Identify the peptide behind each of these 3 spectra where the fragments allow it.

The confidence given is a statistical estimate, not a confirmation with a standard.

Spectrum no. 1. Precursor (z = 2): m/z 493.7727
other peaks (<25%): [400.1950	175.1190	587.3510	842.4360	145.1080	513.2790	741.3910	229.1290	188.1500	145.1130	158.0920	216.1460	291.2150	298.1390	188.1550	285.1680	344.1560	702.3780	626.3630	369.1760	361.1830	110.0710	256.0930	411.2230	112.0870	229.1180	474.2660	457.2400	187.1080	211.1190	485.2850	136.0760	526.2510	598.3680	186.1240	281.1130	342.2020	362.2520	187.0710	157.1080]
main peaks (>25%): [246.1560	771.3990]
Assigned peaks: 175.1190 = y1 +R | 246.1560 = y2 +A | 361.1830 = y3 +D | 474.2660 = y4 +L | 587.3510 = y5 +L | 400.1950 = b3 +(+42.01)-M(+15.99)IP | 513.2790 = b4 +L | 626.3630 = b5 +L | 741.3910 = b6 +D | 157.1080 = y1-H2O | 158.0920 = y1-NH3 | 229.1290 = y2-NH3 | 344.1560 = y3-NH3 | 457.2400 = y4-NH3 | 598.3680 = a5 | 187.0710 = internal-DA | 229.1180 = internal-LD | 342.2020 = internal-LLD | 112.0870 = imm(R-NH3)
Suggested sequence: (+42.01)-M(+15.99)IPLLDAR
Certainty: unlikely, 25%
Alternatives: (+42.01)-M(+15.99)IPLDLAR (unlikely, 10%)
Observed mass: 985.531 Da

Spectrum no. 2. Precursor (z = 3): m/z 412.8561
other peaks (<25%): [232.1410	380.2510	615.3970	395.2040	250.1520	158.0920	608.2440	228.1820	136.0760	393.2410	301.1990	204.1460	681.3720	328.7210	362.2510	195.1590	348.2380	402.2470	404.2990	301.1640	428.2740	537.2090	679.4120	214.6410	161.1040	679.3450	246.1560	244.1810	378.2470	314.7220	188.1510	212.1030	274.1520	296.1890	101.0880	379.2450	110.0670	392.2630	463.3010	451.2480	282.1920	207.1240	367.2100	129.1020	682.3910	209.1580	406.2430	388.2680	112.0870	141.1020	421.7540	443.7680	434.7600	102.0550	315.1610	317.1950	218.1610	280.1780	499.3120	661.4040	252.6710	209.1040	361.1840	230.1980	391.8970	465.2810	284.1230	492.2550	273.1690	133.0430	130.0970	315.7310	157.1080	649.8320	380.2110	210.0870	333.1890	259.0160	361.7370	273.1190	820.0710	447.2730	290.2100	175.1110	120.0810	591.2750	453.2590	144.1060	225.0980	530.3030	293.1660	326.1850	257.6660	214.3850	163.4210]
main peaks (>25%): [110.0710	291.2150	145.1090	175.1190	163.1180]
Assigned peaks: 175.1190 = y1 +R | 537.2090 = y4 +C(+57.02)SD | 608.2440 = y5 +A | 232.1410 = b1 +(+144.10)-S | 395.2040 = b2 +Y | 492.2550 = b3 +P | 315.1610 = b4^2+ +H | 157.1080 = y1-H2O | 158.0920 = y1-NH3 | 273.1190 = y2-NH3 | 204.1460 = a1 | 367.2100 = a2 | 110.0710 = imm(H) | 112.0870 = imm(R-NH3) | 133.0430 = imm(C(cam)) | 136.0760 = imm(Y) | 145.1090 = intact tag
Suggested sequence: (+144.10)-SYPHAC(+57.02)SDR
Certainty: confident, 98%
Chemical formula: C48[13C]3H77N16[15N]O17S
Calculated mass: 1235.5475 Da
Protein match: Golgi associated RAB2 interactor family member 5B (Garin5b, L7N480)
Position in protein: 262-270
Observed mass: 1235.546 Da
Stretches of unproven order: C6-D8

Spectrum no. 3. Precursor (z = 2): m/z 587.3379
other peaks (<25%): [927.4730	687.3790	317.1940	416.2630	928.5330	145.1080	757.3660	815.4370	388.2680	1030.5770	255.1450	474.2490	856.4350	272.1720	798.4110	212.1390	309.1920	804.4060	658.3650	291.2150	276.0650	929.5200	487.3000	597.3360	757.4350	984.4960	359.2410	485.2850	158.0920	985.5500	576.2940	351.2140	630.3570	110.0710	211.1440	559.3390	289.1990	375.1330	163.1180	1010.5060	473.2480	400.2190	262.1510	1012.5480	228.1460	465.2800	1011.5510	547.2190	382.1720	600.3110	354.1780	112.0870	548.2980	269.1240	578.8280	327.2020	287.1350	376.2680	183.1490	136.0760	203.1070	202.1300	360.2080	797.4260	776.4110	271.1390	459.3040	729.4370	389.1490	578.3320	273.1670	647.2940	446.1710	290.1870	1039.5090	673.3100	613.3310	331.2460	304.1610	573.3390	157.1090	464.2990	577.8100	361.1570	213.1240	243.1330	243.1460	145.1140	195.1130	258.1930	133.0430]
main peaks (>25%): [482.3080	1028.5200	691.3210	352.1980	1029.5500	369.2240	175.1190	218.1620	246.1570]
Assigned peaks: 175.1190 = y1 +R | 304.1610 = y2 +E | 573.3390 = y5 +GVL | 630.3570 = y6 +G | 687.3790 = y7 +G | 815.4370 = y8 +Q | 246.1570 = b1 +(+144.10)-T | 359.2410 = b2 +L | 487.3000 = b3 +Q | 658.3650 = b6 +GGG | 757.4350 = b7 +V | 157.1090 = y1-H2O | 158.0920 = y1-NH3 | 287.1350 = y2-NH3 | 400.2190 = y3-NH3 | 613.3310 = y6-NH3 | 797.4260 = y8-H2O | 798.4110 = y8-NH3 | 218.1620 = a1 | 331.2460 = a2 | 459.3040 = a3 | 729.4370 = a7 | 578.3320 = precursor-H2O^2+ | 578.8280 = precursor-NH3^2+ | 271.1390 = internal-GGGV | 327.2020 = internal-GGVL | 112.0870 = imm(R-NH3) | 145.1080 = intact tag
Suggested sequence: (+144.10)-TLQGGGVLER
Certainty: confident, 99%
Chemical formula: C47[13C]3H88N15[15N]O16
Calculated mass: 1172.6635 Da
Protein match: Golgi associated RAB2 interactor family member 5B (Garin5b, L7N480)
Position in protein: 544-553
Observed mass: 1172.661 Da
Stretches of unproven order: none

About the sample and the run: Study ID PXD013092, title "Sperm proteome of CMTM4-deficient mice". Species sampled: Mus musculus. Conditions of this sample: material: sperm; itraq mix: Cmtm4 knockout and wild type. The protein sample was treated with trypsin for digestion. Mass spectrometer used: Q Exactive.